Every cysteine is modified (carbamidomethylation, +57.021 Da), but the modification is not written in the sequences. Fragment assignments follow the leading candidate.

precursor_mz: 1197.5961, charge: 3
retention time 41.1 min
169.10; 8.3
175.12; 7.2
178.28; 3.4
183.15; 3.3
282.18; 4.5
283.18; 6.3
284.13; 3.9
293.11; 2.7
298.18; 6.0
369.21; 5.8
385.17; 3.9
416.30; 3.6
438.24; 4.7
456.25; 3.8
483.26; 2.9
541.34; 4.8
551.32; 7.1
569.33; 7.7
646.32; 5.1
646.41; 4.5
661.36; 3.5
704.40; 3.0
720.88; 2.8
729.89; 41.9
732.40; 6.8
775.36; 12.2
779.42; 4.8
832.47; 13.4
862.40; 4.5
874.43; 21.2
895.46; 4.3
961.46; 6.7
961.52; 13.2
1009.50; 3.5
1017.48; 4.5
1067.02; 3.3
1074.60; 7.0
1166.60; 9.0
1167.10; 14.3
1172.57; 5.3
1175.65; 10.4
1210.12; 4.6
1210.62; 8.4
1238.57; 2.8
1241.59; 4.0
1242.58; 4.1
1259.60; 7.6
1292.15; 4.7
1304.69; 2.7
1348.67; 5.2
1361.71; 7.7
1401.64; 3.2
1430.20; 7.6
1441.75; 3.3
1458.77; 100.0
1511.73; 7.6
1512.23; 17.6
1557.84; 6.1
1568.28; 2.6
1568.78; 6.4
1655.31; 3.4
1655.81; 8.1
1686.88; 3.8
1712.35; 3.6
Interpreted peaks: 175.12 is y1+; 416.30 is y3+; 646.41 is y5+; 832.47 is y7+; 961.52 is y8+; 1074.60 is y9+; 1175.65 is y10+; 1304.69 is y11+; 1361.71 is y12+; 1458.77 is y13+; 729.89 is y13++; 1557.84 is y14+; 779.42 is y14++; 1686.88 is y15+; 1166.60 is y21++; 1210.12 is y22++; 1348.67 is y24++; 1430.20 is y25++; 1511.73 is y26++; 1568.28 is y27++; 1655.31 is y29++; 169.10 is b2+; 282.18 is b3+; 369.21 is b4+; 456.25 is b5+; 569.33 is b6+; 732.40 is b7+; 895.46 is b8+; 1009.50 is b9+; 1172.57 is b10+; 1259.60 is b11+; 1017.48 is b18++; 1067.02 is b19++; 1441.75 is y13-NH3+; 720.88 is y13-H2O++; 438.24 is b5-H2O+; 551.32 is b6-H2O+; 1241.59 is b11-H2O+; 1242.58 is b11-NH3+; 541.34 is a6+; 704.40 is a7+; 283.18 is int(PGK); 284.13 is int(PGE); 293.11 is int(EY); 298.18 is int(PIS); 385.17 is int(PGET); 483.26 is int(PGKAE); 646.32 is int(PGKAEY); 661.36 is int(PISSLY); 1167.10 is y21++ M+1; 1210.62 is y22++ M+1; 1512.23 is y26++ M+1; 1568.78 is y27++ M+1; 1655.81 is y29++ M+1
Proposed peptide: APISSLYYNYSPGKAEYEVPGETIEGEMVLKR
Match confidence: firm, 99%
Alternative assignments: none found
Mods: none; Monoisotopic mass: 3589.7651 Da; Error: +0.4 ppm; Explained intensity: 87%; Bond coverage: 22 of 31; Observed mass: 3589.766 Da; Order not fixed by the main ion series: A1-P2, P12-Y17, G26-E27, M28-V29, L30-K31

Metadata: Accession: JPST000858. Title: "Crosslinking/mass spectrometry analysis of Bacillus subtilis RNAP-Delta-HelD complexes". Proteins were cut into peptides with trypsin. Data acquired on Orbitrap Fusion Lumos.